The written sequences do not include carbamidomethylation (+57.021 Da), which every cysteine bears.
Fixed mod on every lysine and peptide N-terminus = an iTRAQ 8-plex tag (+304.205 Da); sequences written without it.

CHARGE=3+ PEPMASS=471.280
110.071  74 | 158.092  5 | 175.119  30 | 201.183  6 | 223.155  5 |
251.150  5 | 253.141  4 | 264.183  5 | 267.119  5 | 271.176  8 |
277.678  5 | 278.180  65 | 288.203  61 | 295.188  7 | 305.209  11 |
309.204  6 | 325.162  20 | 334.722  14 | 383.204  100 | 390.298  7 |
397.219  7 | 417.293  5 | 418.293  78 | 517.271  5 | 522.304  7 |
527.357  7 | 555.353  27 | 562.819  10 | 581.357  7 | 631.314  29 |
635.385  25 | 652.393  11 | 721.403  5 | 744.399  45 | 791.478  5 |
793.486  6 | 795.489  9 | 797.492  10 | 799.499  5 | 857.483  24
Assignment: IHLLNNDIR
Reliability: almost certain, 99%
Could also be: none
Mods: only the fixed ones
Elemental formula: C55[13C]7H106N19[15N]O17
Calculated mass: 1410.8250 Da
Source protein: Uncharacterized protein (PTTT1_LOCUS219, A0A8J9RY50)
Residues: 29-37
Observed mass: 1410.818 Da
Order taken from the database: N6-D7
Annotation:
* 418.293 = b1
* 110.071 = immonium H
* 278.180 = b2^2
* 288.203 = y2
* 744.399 = y6
* 175.119 = y1
* 631.314 = y5
* 555.353 = b2
* 857.483 = y7
* 334.722 = b3^2
* 305.209 = whole tag
* 562.819 = b7^2
* 271.176 = y2-17
* 527.357 = a2
* 390.298 = a1
* 251.150 = int(HL)
* 158.092 = y1-17
* 517.271 = y4
* 223.155 = int(HL-28)

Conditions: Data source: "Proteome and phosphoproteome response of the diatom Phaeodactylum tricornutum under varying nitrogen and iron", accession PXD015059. Organism of origin: Phaeodactylum tricornutum. Recorded for this sample: material: cells. The protein sample was treated with trypsin for digestion. Acquired on LTQ Orbitrap Velos.